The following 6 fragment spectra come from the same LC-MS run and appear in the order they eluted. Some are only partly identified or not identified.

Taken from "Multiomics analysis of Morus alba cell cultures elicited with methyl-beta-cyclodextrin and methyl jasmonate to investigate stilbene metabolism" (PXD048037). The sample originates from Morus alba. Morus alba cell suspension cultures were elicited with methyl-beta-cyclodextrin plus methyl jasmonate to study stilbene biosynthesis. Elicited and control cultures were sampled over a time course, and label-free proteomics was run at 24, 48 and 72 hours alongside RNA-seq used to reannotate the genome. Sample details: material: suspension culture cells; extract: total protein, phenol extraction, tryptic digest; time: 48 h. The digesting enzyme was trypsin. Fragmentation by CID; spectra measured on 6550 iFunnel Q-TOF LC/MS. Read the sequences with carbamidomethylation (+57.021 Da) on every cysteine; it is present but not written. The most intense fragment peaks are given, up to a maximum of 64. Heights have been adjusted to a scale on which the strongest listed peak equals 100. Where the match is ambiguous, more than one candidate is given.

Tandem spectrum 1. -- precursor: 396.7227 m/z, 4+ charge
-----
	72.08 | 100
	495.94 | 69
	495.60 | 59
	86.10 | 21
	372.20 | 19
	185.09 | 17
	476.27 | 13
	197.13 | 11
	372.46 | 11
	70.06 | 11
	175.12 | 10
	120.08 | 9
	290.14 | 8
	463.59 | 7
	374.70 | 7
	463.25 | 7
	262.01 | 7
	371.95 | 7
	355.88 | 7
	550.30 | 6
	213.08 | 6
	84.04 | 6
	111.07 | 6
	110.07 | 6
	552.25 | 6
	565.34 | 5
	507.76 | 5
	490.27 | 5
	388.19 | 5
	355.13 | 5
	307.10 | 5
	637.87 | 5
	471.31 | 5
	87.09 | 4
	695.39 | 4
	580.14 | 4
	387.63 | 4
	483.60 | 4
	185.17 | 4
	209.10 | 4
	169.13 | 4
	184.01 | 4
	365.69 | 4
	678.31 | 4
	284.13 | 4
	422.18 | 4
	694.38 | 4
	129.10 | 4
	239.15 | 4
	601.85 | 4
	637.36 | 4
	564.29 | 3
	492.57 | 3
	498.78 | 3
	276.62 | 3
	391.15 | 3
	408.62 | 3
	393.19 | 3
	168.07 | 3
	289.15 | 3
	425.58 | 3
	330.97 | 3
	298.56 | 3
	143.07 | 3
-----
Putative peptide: VPDAHIITEHPAKR [more likely than not]
Ions assigned: immonium V 72.08, y13^3+ iso1 495.94, y13^3+ 495.60, immonium L/I 86.10, y8^2+ 476.27, b2 197.13, immonium P 70.06, y1 175.12, y12^3+ iso1 463.59, y12^3+ 463.25, y13^4+ 371.95, immonium E-18 84.04, immonium H 110.07, y4 471.31, a2 169.13, y12^2+ 694.38

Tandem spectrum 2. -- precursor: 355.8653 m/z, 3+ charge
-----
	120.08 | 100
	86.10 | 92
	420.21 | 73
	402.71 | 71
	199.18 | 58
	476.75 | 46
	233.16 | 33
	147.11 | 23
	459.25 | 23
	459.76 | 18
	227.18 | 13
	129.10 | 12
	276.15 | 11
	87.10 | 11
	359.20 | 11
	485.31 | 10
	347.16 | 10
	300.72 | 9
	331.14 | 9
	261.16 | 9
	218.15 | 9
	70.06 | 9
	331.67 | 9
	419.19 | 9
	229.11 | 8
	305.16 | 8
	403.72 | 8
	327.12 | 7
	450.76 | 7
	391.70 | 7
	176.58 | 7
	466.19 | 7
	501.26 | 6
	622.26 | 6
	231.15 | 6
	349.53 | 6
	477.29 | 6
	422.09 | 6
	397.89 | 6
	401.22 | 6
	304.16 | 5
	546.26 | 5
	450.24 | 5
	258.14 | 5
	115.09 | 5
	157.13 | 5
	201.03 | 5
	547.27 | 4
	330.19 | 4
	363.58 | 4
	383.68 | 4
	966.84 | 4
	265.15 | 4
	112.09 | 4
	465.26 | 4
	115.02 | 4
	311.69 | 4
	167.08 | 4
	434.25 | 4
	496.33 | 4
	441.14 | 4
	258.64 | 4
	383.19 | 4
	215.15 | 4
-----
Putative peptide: LLGCHGPLAK [highly likely]
Ions assigned: immonium L/I 86.10, y8^2+ 420.21, a2 199.18, y9^2+ 476.75, y1 147.11, b2 227.18, y1-18 129.10, immonium L/I iso1 87.10, y5 485.31, internal LGC 331.14, y2 218.15, immonium P 70.06, y7^2+ 391.70, y6^2+ 311.69, y7-17^2+ 383.19

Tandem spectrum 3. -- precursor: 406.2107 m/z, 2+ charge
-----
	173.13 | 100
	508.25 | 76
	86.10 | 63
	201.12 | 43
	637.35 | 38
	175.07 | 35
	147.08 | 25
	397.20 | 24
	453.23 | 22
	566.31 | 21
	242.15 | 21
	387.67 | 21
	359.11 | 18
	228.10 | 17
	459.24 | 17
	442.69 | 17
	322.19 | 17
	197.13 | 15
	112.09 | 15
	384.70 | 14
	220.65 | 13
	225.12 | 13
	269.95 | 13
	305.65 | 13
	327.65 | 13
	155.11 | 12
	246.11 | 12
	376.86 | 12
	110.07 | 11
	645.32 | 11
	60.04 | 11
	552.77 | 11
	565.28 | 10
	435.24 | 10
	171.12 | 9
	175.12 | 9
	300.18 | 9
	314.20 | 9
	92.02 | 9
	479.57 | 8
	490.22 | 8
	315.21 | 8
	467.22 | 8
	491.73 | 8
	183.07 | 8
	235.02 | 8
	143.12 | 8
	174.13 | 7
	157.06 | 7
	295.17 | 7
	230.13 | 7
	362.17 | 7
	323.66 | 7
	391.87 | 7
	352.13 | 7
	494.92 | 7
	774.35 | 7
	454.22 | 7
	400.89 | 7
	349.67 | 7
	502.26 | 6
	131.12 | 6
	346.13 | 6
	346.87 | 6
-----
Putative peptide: SSALMFR [almost certain]
Ions assigned: immonium L/I 86.10, y5 637.35, b2 175.07, a2 147.08, y3 453.23, y4 566.31, b3-18 228.10, y2 322.19, immonium R-17 112.09, b3 246.11, y1 175.12, b2-18 157.06

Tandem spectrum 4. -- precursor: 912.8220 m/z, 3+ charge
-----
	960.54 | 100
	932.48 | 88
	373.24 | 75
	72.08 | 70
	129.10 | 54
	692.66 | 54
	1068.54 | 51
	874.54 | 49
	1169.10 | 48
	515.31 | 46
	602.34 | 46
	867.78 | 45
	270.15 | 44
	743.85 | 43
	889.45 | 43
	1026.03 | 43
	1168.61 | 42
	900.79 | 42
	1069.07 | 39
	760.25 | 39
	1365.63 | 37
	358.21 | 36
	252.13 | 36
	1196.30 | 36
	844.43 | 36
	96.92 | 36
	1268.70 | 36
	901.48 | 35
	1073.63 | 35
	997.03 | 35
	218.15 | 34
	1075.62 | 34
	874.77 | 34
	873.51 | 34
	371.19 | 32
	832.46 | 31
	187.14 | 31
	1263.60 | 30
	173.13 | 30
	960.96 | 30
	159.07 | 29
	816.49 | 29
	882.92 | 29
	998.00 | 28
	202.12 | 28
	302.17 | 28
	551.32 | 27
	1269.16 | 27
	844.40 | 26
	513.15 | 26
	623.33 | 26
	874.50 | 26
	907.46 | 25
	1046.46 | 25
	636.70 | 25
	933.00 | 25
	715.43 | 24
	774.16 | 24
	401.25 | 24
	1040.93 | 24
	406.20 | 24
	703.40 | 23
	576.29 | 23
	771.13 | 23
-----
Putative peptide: VTSISLSGQSNKPNSYLSGTISPSLAK [highly likely]
Ions assigned: y10 960.54, b18^2+ 932.48, immonium V 72.08, y21^2+ 1068.54, y5 515.31, y6 602.34, b3-18 270.15, y23^2+ 1168.61, y11 1073.63, y2 218.15, y9 873.51, y8 816.49, y7 715.43

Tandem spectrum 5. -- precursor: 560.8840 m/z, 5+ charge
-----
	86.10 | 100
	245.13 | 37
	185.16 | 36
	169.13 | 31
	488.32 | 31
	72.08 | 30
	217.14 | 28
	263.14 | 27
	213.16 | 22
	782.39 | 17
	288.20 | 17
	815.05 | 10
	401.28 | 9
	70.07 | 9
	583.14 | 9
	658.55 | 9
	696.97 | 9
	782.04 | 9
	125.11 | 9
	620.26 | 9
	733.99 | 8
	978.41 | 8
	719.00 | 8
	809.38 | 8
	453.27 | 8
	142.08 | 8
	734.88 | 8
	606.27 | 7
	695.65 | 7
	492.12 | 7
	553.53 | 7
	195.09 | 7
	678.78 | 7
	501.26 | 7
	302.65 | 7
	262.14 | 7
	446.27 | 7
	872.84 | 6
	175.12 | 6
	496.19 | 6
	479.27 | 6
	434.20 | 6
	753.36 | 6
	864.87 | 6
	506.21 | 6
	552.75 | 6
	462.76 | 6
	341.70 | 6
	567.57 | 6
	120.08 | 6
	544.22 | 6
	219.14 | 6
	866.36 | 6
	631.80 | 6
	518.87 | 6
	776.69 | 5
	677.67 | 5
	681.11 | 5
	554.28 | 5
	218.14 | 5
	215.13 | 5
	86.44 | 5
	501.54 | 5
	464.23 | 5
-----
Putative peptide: LMIVSDLDHTMVDHHDPENLSLLR [highly likely]
Ions assigned: immonium L/I 86.10, b2 245.13, internal IV-28 185.16, y4 488.32, immonium V 72.08, a2 217.14, internal IV 213.16, y2 288.20, y21^3+ 815.05, y3 401.28, immonium P 70.07, y20^3+ 782.04, b19^3+ 733.99, y1 175.12, y8-17^2+ 462.76, b10-18^2+ 554.28

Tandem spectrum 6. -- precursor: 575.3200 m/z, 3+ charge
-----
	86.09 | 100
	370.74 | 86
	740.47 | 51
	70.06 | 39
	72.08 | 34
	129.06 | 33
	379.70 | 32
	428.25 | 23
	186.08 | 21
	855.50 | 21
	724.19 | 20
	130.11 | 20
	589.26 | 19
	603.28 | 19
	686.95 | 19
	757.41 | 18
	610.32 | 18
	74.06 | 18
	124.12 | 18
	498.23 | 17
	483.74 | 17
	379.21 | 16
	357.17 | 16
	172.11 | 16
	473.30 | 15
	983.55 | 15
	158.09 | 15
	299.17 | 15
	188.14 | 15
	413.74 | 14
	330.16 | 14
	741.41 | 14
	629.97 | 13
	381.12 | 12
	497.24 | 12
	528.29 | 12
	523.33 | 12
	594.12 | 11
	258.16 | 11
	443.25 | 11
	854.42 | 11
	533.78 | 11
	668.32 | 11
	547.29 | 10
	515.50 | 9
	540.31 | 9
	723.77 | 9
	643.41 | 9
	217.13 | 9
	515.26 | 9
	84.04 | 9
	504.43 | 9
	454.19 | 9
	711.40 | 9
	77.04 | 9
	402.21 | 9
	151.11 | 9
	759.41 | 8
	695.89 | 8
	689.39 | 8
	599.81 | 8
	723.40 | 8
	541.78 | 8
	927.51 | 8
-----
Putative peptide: ANLSELLGADPAVVNLK [highly likely]
Ions assigned: immonium L/I 86.09, y7^2+ 370.74, y7 740.47, immonium P 70.06, immonium V 72.08, internal GA 129.06, y8^2+ 428.25, b2 186.08, y8 855.50, b6-18 610.32, y1^2+ 74.06, internal LGAD 357.17, y4 473.30, y10 983.55, b3 299.17, b7 741.41, b5-18 497.24, internal LSEL 443.25, y11-17^2+ 540.31, y6 643.41, b7-18 723.40